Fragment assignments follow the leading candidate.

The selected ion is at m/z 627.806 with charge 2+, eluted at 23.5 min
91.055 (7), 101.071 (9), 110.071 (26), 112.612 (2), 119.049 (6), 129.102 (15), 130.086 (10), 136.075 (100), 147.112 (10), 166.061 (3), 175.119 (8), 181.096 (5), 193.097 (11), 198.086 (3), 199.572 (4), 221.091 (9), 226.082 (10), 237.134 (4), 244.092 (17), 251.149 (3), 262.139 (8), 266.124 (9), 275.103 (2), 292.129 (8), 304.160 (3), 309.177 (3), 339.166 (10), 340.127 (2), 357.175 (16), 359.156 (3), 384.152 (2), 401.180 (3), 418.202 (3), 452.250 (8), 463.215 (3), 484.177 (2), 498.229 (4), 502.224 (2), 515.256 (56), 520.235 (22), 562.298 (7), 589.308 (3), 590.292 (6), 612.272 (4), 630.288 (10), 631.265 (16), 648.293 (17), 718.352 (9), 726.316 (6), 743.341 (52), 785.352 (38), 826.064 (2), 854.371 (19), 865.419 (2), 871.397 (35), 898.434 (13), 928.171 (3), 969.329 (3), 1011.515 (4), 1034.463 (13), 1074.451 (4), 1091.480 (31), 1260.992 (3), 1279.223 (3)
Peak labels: 785.35 (y7); 1091.48 (b10-NH3); 110.07 (imm(H)); 520.24 (y5); 648.29 (y6); 244.09 (b2); 357.18 (b3); 631.27 (y6-NH3); 129.10 (y1-H2O); 898.43 (y8); 147.11 (y1); 226.08 (b2-H2O); 630.29 (y6-H2O); 130.09 (y1-NH3); 339.17 (b3-H2O); 101.07 (a1); 266.12 (HQ internal); 718.35 (b6-NH3); 452.25 (b4-H2O); 262.14 (y2); 590.29 (b5-NH3); 1011.52 (y9); 589.31 (b5-H2O); 304.16 (b5(2+)); 251.15 (LH internal); 463.22 (y4); 359.16 (y3-NH3); 502.22 (y5-H2O)
Likeliest peptide: QDLLHQGSNDK
Posterior probability: 99%
Formula: C51H83N17O20
Theoretical neutral mass: 1253.6000 Da
Share of listed intensity explained: 45%
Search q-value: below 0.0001
Measured neutral mass: 1253.597 Da
Residues the ladder does not order: Q1-D2, S8-N9
Probably mixed in: YGYQNNPNER (2+), giving 175.12 (y1); 221.09 (b2); 384.15 (b3); 418.20 (y3); 515.26 (y4); 743.34 (y6); 871.40 (y7); 1034.46 (y8)

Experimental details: The biological material was derived from Schistosoma mansoni. Experimental condition: material: esophageal fragment of adult worm; time: adult, 45 days after mouse infection. Proteins were proteolysed with trypsin. MS/MS acquired on Q Exactive HF.